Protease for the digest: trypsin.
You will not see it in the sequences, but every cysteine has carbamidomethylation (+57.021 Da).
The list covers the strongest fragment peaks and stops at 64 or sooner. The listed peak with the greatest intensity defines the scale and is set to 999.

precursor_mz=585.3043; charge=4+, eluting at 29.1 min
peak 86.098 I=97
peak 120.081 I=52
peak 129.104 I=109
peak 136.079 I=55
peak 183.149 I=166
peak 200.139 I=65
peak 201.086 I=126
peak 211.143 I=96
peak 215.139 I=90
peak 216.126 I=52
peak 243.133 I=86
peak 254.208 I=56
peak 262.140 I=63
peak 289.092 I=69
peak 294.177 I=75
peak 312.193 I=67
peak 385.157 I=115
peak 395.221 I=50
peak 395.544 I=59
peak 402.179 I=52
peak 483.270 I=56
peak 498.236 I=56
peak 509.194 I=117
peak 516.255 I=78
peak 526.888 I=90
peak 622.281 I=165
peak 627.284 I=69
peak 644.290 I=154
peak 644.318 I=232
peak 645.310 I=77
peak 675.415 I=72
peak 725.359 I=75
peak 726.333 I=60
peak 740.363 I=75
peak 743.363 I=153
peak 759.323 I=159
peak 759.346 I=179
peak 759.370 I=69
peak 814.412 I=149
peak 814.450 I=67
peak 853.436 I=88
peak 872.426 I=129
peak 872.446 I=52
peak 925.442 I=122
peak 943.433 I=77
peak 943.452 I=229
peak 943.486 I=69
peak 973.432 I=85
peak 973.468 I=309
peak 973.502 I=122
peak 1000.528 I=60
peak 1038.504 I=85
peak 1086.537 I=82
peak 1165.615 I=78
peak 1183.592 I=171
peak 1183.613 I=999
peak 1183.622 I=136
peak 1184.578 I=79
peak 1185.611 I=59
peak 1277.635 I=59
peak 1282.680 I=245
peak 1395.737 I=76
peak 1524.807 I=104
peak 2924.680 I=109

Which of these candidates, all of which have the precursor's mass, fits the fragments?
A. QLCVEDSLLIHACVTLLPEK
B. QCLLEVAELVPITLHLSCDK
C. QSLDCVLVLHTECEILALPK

The answer is QCLLEVAELVPITLHLSCDK, option B.

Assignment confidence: 99%
Fragment annotation: 86.098 imm(L/I), 183.149 int PI-CO, 201.086 int AE, 211.143 int PI, 215.139 int IT, 243.133 int LE, 262.140 y2, 289.092 b2, 312.193 int PIT, 385.157 b3-NH3, 402.179 b3, 498.236 b4-NH3, 509.194 y4, 622.281 y5, 627.284 b5-NH3, 644.318 b5, 675.415 int PITLHL, 725.359 b6-H2O, 743.363 b6, 759.346 y6, 814.412 b7, 872.426 y7, 925.442 b8-H2O, 943.452 b8, 973.468 y8, 1165.615 y10-H2O, 1183.613 y10, 1282.680 y11, 1524.807 y13